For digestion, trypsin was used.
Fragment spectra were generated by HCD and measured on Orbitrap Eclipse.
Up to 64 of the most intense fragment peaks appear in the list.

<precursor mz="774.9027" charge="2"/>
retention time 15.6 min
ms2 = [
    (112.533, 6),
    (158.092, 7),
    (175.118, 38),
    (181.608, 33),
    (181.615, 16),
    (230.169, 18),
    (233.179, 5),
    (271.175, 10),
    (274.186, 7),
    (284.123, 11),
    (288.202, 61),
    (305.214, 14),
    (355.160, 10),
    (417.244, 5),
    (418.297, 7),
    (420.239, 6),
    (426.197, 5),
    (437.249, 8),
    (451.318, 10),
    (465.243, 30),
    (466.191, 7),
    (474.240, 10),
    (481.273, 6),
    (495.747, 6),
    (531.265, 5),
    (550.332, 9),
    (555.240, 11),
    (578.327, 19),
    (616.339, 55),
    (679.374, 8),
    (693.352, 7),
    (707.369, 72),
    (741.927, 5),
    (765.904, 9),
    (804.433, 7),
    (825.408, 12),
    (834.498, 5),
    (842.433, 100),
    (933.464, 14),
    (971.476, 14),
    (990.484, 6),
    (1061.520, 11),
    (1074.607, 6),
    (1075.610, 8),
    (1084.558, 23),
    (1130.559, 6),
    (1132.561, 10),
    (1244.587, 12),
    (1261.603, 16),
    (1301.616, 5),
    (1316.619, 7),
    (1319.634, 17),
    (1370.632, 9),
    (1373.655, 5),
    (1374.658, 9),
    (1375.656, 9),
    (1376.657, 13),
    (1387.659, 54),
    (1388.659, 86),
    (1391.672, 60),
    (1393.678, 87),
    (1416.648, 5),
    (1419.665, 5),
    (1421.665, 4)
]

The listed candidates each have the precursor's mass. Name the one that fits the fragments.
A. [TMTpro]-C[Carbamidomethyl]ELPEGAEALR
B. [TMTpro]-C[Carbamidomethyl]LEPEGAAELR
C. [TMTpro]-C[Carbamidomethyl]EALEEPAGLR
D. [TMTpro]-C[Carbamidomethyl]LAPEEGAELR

B. Number of matched b and y ions: 12 for A, 15 for B, 5 for C and 10 for D.

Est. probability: 0.99
Assigned peaks:
175.118 y1
288.202 y2
417.244 y3
616.339 y6
842.433 y8
971.476 y9
1084.558 y10
465.243 b1
578.327 b2
707.369 b3
933.464 b5
990.484 b6
1061.520 b7
1132.561 b8
1261.603 b9
158.092 y1-NH3
271.175 y2-NH3
825.408 y8-NH3
437.249 a1
550.332 a2
679.374 a3
284.123 int. PEG
355.160 int. PEGA
426.197 int. PEGAA
555.240 int. PEGAAE
305.214 whole tag